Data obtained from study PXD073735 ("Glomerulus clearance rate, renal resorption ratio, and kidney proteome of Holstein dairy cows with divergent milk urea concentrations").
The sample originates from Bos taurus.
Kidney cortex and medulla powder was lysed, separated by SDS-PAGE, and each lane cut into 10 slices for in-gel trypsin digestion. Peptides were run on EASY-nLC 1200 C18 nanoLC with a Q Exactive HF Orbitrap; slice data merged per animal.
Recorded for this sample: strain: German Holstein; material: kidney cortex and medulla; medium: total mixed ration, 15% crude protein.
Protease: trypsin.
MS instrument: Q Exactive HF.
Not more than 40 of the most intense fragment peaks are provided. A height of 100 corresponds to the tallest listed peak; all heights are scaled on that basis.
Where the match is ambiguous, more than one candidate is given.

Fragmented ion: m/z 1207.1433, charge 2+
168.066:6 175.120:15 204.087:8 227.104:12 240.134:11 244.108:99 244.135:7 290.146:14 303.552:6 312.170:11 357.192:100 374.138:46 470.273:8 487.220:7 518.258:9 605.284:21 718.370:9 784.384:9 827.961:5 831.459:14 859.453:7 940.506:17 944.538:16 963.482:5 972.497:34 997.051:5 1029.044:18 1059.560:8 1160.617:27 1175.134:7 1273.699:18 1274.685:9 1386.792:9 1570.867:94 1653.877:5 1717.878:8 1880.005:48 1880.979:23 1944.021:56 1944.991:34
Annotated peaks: 175.120 = y1, 227.104 = PE internal, 244.108 = b2, 290.146 = y2, 357.192 = b3, 374.138 = PEM(+15.99) internal, 470.273 = b4, 487.220 = LPEM(+15.99) internal, 518.258 = y4, 605.284 = y5, 718.370 = y6, 831.459 = y7, 859.453 = y15²⁺, 940.506 = y17-CH4SO²⁺, 944.538 = y8, 963.482 = y17-H2O²⁺, 972.497 = y17²⁺, 997.051 = y18-CH4SO²⁺, 1029.044 = y18²⁺, 1059.560 = y9, 1160.617 = y10, 1175.134 = p-CH4SO²⁺, 1273.699 = y11, 1386.792 = y12, 1570.867 = y14, 1717.878 = y15, 1880.005 = y17-CH4SO, 1944.021 = y17
Shortlist:
1) GWILPEM(+15.99)PSLITDILLSLDDR | 99%
PTMs: oxidation on M7 | Molecular formula: C109H177N25O34S | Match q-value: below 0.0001 | Protein match: Methanethiol oxidase (SELENBP1, Q2KJ32) | Residues: 300-320 | Taxon: Bos taurus | Stretches of unproven order: G1-W2, P5-E6, P8-S9, L18-D19